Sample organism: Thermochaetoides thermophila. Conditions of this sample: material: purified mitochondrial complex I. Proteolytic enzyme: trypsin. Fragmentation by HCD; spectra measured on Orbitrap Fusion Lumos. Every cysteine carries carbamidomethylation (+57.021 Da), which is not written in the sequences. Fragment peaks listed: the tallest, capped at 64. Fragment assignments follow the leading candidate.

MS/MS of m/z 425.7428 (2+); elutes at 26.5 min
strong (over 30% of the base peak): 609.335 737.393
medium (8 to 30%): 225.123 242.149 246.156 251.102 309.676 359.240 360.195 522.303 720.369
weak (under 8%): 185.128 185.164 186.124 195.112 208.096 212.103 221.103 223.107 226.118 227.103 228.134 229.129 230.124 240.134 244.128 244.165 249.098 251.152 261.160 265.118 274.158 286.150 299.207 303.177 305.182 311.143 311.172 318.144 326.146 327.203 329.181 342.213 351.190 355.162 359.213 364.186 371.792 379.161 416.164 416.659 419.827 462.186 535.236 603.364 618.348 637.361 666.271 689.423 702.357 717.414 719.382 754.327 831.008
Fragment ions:
- 185.13: internal IA
- 223.11: internal SY-CO
- 225.12: b2-NH3
- 229.13: y2-NH3
- 242.15: b2
- 246.16: y2
- 251.10: internal SY
- 311.17: b3-H2O
- 329.18: b3
- 342.21: y3-NH3
- 359.24: y3
- 360.20: y6-H2O^2
- 364.19: internal SYI
- 379.16: internal QSY
- 522.30: y4
- 609.34: y5
- 719.38: y6-H2O
- 720.37: y6-NH3
- 737.39: y6
Candidate: IQSYIAR
Conf.: 0.99
Chemical formula: C38H63N11O11
Monoisotopic mass: 849.4709 Da
Precursor mass error: +0.2 ppm
Intensity explained: 64%
Bond coverage: 5 of 6
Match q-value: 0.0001
Measured neutral mass: 849.471 Da